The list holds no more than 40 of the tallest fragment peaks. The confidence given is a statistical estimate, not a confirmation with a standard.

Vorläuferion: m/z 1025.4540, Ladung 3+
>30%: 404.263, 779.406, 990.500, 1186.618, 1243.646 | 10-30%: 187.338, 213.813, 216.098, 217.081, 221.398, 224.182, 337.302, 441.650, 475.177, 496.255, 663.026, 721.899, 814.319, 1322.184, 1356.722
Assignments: 404.263 [y(3)+], 779.406 [y(6)+], 990.500 [y(8)+], 1186.618 [y(10)+], 1243.646 [y(11)+], 1356.722 [y(12)+], 216.098 [b(2)+]
Hits: {"TNM[Oxidation]DEFAM[Oxidation]GSSNENSAIGPVPNPYDKTR": "90%"}
Modifications: oxidation on M3 and oxidation on M8
Molecular formula: C127H196N36O49S2
Calculated monoisotopic mass: 3073.3393 Da
Mass error: +0.3 ppm
Matched intensity: 63%
Cleavages seen: 7 of 27
Organism: Chlorobaculum tepidum
Order not shown by the fragments: T1-N2, M3-A16, P19-V20, P21-N22, P23-D25, K26-R28

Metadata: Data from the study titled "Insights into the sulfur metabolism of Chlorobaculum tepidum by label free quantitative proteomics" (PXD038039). The sample was sourced from Chlorobaculum tepidum TLS. Sample conditions: material: extracellular sulfur globules; time: 40 hours post incubation. The protease used was trypsin. Precursor fragmentation: HCD.